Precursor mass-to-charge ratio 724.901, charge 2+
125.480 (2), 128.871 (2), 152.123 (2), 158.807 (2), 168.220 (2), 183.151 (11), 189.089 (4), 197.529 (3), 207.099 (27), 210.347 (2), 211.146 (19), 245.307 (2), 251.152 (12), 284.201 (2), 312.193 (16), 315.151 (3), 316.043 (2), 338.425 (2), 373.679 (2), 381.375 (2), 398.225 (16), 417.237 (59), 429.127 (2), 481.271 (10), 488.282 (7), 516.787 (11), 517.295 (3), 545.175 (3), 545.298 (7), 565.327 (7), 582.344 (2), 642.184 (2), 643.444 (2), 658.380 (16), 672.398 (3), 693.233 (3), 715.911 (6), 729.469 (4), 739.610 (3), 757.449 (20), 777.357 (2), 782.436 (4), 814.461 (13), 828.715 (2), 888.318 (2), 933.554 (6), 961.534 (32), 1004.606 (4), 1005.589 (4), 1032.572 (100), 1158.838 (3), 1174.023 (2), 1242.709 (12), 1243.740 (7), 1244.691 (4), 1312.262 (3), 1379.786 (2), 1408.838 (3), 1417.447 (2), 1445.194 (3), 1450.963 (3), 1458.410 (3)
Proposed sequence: LHFFLVGFAPLTS
Est. probability: 0.99
Modifications: none
Molecular formula: C73H105N15O16
Theoretical neutral mass: 1447.7864 Da
Explained intensity: 72%
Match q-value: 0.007
From protein: Tubulin beta chain (Btub, D9YM19)
Measured neutral mass: 1447.787 Da
Peak labels: [(1032.57, "b9+"), (417.24, "y4+"), (961.53, "b8+"), (207.10, "y2+"), (757.45, "b6+"), (211.15, "internal-PL"), (398.23, "b3+"), (312.19, "internal-PLT"), (658.38, "b5+"), (814.46, "b7+"), (251.15, "b2+"), (1242.71, "b11+"), (183.15, "internal-PL-CO"), (516.79, "b9++"), (481.27, "b8++"), (189.09, "y2-H2O+")]

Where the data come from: Species: Diplonema papillatum. The sample: strain: ATCC 50162; material: cells; medium: ocean salt medium with 1% horse serum and 0.04% yeast extract; time: late exponential phase. For digestion, trypsin was used. Tandem mass spectra were obtained on LTQ Orbitrap Elite. Fragment peaks have been charge-reduced to 1+ wherever their charge could be determined.